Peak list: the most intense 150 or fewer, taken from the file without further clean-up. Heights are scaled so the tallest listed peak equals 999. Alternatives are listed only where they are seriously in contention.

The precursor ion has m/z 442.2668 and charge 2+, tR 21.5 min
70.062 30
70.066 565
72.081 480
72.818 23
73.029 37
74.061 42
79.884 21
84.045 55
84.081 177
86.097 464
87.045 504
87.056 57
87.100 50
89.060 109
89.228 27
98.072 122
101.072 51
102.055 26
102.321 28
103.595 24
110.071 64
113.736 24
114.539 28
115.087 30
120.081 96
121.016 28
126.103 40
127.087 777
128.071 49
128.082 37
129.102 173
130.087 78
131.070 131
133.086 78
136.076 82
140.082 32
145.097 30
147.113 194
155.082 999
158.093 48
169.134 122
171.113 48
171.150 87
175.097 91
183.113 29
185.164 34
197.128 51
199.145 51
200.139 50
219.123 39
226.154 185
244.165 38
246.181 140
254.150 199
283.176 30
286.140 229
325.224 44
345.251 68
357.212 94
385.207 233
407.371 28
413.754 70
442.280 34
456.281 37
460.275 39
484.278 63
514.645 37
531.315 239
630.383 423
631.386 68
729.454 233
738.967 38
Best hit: GPVVADVVK 0.99
Mods: none
Precursor mass error: +1.8 ppm
Intensity explained: 65%
Bond coverage: 8 of 8
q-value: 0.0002
Neutral mass: 882.519 Da
Order not shown by the fragments: none
Interpreted peaks: 70.066 = imm(P), 72.081 = imm(V), 84.081 = imm(K-17), 127.087 = a2, 129.102 = y1-18, 130.087 = y1-17, 147.113 = y1, 155.082 = b2, 169.134 = internal PV-28, 171.113 = internal VA, 171.150 = internal VV-28, 197.128 = internal PV, 199.145 = internal VV, 226.154 = a3, 246.181 = y2, 254.150 = b3, 286.140 = internal VAD, 345.251 = y3, 385.207 = internal VVAD, 413.754 = y8(2+), 460.275 = y4, 531.315 = y5, 630.383 = y6, 631.386 = y6 isotope, 729.454 = y7

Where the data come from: Organisms in this study: Anaerostipes caccae and Pseudoramibacter alactolyticus. The sample was digested using trypsin. Fragmentation by HCD; spectra measured on Q Exactive.